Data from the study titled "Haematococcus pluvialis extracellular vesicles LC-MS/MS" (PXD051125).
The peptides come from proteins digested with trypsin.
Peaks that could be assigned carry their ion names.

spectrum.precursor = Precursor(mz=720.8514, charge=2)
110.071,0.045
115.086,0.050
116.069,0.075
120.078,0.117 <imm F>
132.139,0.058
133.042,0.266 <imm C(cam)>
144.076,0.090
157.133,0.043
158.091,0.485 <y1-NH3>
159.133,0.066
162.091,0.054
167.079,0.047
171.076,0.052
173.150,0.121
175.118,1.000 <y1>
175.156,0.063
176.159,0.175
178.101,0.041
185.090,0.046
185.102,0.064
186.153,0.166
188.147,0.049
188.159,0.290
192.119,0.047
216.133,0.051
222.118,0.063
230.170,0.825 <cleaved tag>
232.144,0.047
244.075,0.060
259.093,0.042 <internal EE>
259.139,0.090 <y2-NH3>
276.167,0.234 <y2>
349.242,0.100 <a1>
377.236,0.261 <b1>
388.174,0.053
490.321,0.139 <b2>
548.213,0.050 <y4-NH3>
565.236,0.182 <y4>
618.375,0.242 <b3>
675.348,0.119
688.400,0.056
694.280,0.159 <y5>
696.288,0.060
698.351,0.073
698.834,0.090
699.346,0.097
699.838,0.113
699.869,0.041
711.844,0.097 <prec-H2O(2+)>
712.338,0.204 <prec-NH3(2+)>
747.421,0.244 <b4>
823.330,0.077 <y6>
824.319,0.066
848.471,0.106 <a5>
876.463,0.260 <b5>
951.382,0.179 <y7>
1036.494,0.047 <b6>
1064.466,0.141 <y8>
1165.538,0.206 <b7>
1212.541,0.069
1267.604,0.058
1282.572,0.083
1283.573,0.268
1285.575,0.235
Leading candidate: [+229.1629]-FLQEEC[+57.0215]ETR
Conf.: secure
Not ruled out: -
Precursor error: -2.4 ppm | Matched intensity: 63% | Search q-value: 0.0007 | Order not fixed by the main ion series: none